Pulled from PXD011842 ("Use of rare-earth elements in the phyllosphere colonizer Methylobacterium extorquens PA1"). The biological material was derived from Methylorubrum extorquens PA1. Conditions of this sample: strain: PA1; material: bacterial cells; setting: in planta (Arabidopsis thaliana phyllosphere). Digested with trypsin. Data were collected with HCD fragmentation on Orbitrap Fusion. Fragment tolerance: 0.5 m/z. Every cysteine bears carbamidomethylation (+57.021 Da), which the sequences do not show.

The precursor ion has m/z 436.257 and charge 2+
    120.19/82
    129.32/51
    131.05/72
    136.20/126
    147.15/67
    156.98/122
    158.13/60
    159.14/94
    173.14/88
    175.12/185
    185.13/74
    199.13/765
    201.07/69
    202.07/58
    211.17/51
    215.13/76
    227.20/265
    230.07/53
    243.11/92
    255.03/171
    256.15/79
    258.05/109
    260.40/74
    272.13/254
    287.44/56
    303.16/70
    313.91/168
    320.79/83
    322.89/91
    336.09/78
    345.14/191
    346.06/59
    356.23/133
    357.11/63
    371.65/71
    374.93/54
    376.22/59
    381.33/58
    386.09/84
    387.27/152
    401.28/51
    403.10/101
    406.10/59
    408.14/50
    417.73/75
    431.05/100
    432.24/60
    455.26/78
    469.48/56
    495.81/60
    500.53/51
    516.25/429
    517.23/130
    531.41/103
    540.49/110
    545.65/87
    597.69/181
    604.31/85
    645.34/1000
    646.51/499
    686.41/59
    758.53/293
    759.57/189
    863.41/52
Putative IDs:
1) ILELMPR (near certain, 99%)
Chemical formula: C39H70N10O10S; Calculated mass: 870.4997 Da; Matched intensity: 48%; Bonds covered: 6 of 6; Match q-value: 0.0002; Observed mass: 870.499 Da; Residues the ladder does not order: none
Labelled peaks:
175.12 → y1
199.13 → a2
227.20 → b2
272.13 → y2
356.23 → b3
386.09 → y3-17
403.10 → y3
516.25 → y4
517.23 → y4 M+1
645.34 → y5
646.51 → y5 M+1
758.53 → y6